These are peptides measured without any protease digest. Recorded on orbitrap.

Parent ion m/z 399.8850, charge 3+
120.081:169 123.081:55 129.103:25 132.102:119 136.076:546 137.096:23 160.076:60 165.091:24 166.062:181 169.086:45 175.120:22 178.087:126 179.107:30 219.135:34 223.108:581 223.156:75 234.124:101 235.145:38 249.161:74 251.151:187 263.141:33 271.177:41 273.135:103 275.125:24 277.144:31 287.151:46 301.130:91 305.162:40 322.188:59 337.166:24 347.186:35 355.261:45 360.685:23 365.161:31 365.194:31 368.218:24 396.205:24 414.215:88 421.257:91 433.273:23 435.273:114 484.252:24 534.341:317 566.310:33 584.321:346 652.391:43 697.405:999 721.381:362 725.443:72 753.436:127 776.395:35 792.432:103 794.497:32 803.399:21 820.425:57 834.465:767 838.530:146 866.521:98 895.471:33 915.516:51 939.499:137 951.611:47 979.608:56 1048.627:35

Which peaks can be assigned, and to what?
Imm-F = 120.081 | y1 = 132.102 | Imm-Y = 136.076 | a2 = 223.108 | int IH-CO = 223.156 | int YV-CO = 235.145 | int IH = 251.151 | int YV = 263.141 | y2-NH3 = 271.177 | int HY-CO = 273.135 | int HY = 301.130 | int YIH = 414.215 | y3 = 435.273 | y4 = 534.341 | int YVFR = 566.310 | y5 = 697.405 | y6 = 834.465

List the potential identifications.
SYIHYVFRL
Certainty: 99%
Alternative assignments: -